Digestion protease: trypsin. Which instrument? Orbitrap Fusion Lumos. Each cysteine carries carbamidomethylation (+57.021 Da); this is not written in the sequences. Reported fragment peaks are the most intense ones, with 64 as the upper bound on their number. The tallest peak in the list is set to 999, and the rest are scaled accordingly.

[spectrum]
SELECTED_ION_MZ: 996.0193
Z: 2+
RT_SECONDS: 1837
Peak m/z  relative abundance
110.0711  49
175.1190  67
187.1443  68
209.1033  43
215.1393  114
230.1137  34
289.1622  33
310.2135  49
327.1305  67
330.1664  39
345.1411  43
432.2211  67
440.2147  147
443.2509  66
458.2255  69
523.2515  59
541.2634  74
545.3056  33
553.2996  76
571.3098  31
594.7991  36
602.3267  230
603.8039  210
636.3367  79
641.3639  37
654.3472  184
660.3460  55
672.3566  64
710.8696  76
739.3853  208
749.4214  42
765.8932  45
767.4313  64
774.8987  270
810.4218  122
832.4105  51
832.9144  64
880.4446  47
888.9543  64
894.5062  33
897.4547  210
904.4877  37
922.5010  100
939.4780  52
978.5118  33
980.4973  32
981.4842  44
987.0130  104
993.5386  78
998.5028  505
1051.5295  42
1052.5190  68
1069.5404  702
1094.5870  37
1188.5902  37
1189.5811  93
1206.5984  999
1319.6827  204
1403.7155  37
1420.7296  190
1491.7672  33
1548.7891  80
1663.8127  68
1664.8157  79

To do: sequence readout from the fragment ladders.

The precursor has m/z 996.0193 and charge 2+, which gives a neutral mass of 1990.024 Da.

Here is the y series, read from the C-terminus and starting from water plus a proton (19.018):
y1 175.1190: +156.1012 = R
y2 289.1622: +114.0432 = N
y3 432.2211: +143.0589 = E(+14.02)
y4 545.3056: +113.0845 = L/I
y5 602.3267: +57.0211 = G
y6 739.3853: +137.0586 = H
y7 810.4218: +71.0365 = A
y8 897.4547: +87.0329 = S
y9 998.5028: +101.0481 = T
y10 1069.5404: +71.0376 = A
y11 1206.5984: +137.0580 = H
y12 1319.6827: +113.0843 = L/I
y13 1420.7296: +101.0469 = T
y14 1491.7672: +71.0376 = A
y15 1548.7891: +57.0219 = G
y16 1663.8127: +115.0236 = D
Gap from the last y ion to MH+: 327.22 = a stretch that the mass alone does not identify

From a start of one proton (1.007), the b ions read from the N-terminal end:
b2 215.1393: +214.1320 = a mass that would fit L/I + T
b4 443.2509: +228.1116 = a mass that would fit D + L/I, or E + V, or M + P
b(n) 571.3098: +128.0589 = a mass that would fit Q, or A + G
b(n) 672.3566: +101.0468 = T
b(n) 922.5010: +250.1444 = a mass that would fit H + L/I
b(n) 993.5386: +71.0376 = A
b(n) 1094.5870: +101.0484 = T

Joining the ladders at b 215.1393 and y 1663.8127: 113.09 = L/I

The steps fix [214.1320]LDGATLHATSAHGLE(me)NR, where a mass stands for residues that they leave open. Read L as L or I.

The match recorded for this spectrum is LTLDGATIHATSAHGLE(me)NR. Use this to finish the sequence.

LT weighs 214.132, for the gap of 214.1320.
Calculated mass 1990.023 Da; observed 1990.024 Da.

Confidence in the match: 90%
Peak identities: immonium H (110.0711), y1 (175.1190), a2 (187.1443), internal-HA (209.1033), b2 (215.1393), internal-GAT (230.1137), y2 (289.1622), b3-H2O (310.2135), internal-TLD (330.1664), internal-DGAT (345.1411), y3 (432.2211), b4 (443.2509), y4 (545.3056), b6-H2O (553.2996), b6 (571.3098), y11-H2O²⁺ (594.7991), y5 (602.3267), y11²⁺ (603.8039), b7-H2O (654.3472), y12²⁺ (660.3460), b7 (672.3566), y13²⁺ (710.8696), y6 (739.3853), y15-H2O²⁺ (765.8932), b8-H2O (767.4313), y15²⁺ (774.8987), y7 (810.4218), y16²⁺ (832.4105), y16²⁺ M+1 (832.9144), y17²⁺ (888.9543), a9 (894.5062), y8 (897.4547), b9-H2O (904.4877), b9 (922.5010), y18²⁺ (939.4780), y9-H2O (980.4973), y9-NH3 (981.4842), precursor-H2O²⁺ (987.0130), b10 (993.5386), y9 (998.5028), y10-H2O (1051.5295), y10-NH3 (1052.5190), y10 (1069.5404), b11 (1094.5870), y11-H2O (1188.5902), y11-NH3 (1189.5811), y11 (1206.5984), y12 (1319.6827), y13-NH3 (1403.7155), y13 (1420.7296), y14 (1491.7672), y15 (1548.7891), y16 (1663.8127), y16 M+1 (1664.8157)